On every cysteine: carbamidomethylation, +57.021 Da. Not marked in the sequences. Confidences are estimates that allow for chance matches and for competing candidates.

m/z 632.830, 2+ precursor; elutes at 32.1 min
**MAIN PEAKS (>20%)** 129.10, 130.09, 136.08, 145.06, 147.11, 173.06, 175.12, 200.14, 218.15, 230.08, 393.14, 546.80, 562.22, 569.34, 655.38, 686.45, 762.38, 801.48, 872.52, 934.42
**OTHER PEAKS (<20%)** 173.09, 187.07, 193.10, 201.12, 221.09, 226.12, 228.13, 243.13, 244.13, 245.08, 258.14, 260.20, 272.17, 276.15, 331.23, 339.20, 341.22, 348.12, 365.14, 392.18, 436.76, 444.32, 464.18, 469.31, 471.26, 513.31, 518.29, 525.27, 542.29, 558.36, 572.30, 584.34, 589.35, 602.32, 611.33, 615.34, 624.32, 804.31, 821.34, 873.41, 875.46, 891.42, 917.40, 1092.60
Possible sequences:
1) [+43.0058]-EGYADKNLIAK (prob. 0.99)
PTMs: carbamylation on the N-terminus
Chemical formula: C55H89N15O19
Explained intensity: 68%
Backbone bonds with an ion: 10 of 10
From protein: Protein BUD31 homolog (BUD31, P41223)
Species: Homo sapiens
Measured neutral mass: 1263.645 Da
Residues whose order the peaks leave open: none
Peaks accounted for: 129.10 y1-H2O; 130.09 y1-NH3; 136.08 immonium Y; 145.06 a1; 147.11 y1; 173.06 b1; 187.07 int(AD); 193.10 int(GY-CO); 200.14 y2-H2O; 201.12 y2-NH3; 218.15 y2; 221.09 int(GY); 228.13 int(NL); 230.08 b2; 244.13 int(DK); 331.23 y3; 341.22 int(NLI); 365.14 a3; 393.14 b3; 436.76 y8 2+; 444.32 y4; 464.18 b4; 469.31 int(KNLI); 471.26 int(DKNL); 518.29 y9 2+; 546.80 y10 2+; 558.36 y5; 624.32 precursor-NH3 2+; 686.45 y6; 801.48 y7; 804.31 b7-NH3; 821.34 b7; 872.52 y8; 917.40 b8-NH3; 934.42 b8; 1092.60 y10

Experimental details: Taxon: Homo sapiens. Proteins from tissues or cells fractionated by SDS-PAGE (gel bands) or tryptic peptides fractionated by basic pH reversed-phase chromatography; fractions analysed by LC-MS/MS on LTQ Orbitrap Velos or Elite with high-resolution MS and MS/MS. Proteins were digested with trypsin. Ions fragmented via HCD.